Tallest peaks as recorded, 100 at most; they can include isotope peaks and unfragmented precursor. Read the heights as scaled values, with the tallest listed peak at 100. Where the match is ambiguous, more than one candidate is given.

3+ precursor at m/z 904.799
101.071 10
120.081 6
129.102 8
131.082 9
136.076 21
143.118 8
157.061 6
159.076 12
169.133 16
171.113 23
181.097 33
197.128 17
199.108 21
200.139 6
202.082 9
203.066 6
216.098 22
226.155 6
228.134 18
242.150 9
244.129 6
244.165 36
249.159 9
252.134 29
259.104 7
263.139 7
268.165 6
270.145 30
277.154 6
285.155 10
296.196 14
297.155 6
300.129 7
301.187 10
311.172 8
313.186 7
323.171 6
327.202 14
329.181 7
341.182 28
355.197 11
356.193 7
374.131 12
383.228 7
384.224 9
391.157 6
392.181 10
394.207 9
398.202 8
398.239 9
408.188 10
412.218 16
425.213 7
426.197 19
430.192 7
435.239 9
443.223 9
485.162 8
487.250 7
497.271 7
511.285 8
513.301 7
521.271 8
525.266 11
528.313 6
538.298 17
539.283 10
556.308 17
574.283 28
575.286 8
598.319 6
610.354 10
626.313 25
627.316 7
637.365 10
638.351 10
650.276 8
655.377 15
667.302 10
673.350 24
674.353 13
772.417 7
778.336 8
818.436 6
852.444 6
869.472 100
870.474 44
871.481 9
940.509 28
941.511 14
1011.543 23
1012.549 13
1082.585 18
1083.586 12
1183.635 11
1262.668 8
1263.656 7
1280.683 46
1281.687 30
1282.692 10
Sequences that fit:
- SAGLNLVYLDSNGQPTAAAPVVSNEPK 0.99
PTMs: none
Molecular formula: C118H190N32O41
Fragment matches:
244.165 y2
487.250 y4
244.129 y4^2
574.283 y5
673.350 y6
772.417 y7
869.472 y8
435.239 y8^2
940.509 y9
1011.543 y10
1082.585 y11
1183.635 y12
1280.683 y13
159.076 b2
216.098 b3
329.181 b4
443.223 b5
556.308 b6
655.377 b7
818.436 b8
129.102 y1-H2O
226.155 y2-H2O
355.197 y3-H2O
852.444 y8-NH3
497.271 y10-H2O^2
1262.668 y13-H2O
311.172 b4-H2O
425.213 b5-H2O
426.197 b5-NH3
538.298 b6-H2O
539.283 b6-NH3
637.365 b7-H2O
638.351 b7-NH3
131.082 a2
301.187 a4
528.313 a6
143.118 int GL-CO
169.133 int PV-CO
171.113 int GL
181.097 int PT-H2O
197.128 int PV
199.108 int PT
200.139 int LN-CO
202.082 int SN
203.066 int DS
228.134 int LN
242.150 int AGL
249.159 int YL-CO
252.134 int PTA-H2O
259.104 int SNG
263.139 int VY
268.165 int APV
270.145 int PTA
277.154 int YL
285.155 int GLN
296.196 int PVV
300.129 int NGQ
327.202 int NLV
341.182 int PTAA
356.193 int AGLN
374.131 int DSNG
383.228 int PVVS
392.181 int YLD
398.202 int QPTA
398.239 int GLNL
412.218 int PTAAA
430.192 int LDSN
626.313 int PVVSNE
101.071 imm(Q)
136.076 imm(Y)
575.286 y5 isotope
627.316 int PVVSNE isotope
674.353 y6 isotope
870.474 y8 isotope
871.481 y8 2nd isotope
941.511 y9 isotope
1012.549 y10 isotope
1083.586 y11 isotope
1281.687 y13 isotope
1282.692 y13 2nd isotope

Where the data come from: Species: Synechococcus elongatus PCC 7942 = FACHB-805. Isolated thylakoid membranes digested in-solution with trypsin (Rapigest, ammonium bicarbonate), C18 StageTip desalting; nanoLC-MS/MS on a Q Exactive in data-dependent top-10 mode; label-free quantification in Progenesis QI. Conditions of this sample: strain: PCC 7942; material: isolated thylakoid membranes; genotype: wild type; medium: BG11; treatment: growth light (40 µmol photons m-2 s-1); time: 14 days. Proteolytic enzyme: trypsin. The mass spectrometer was Q Exactive.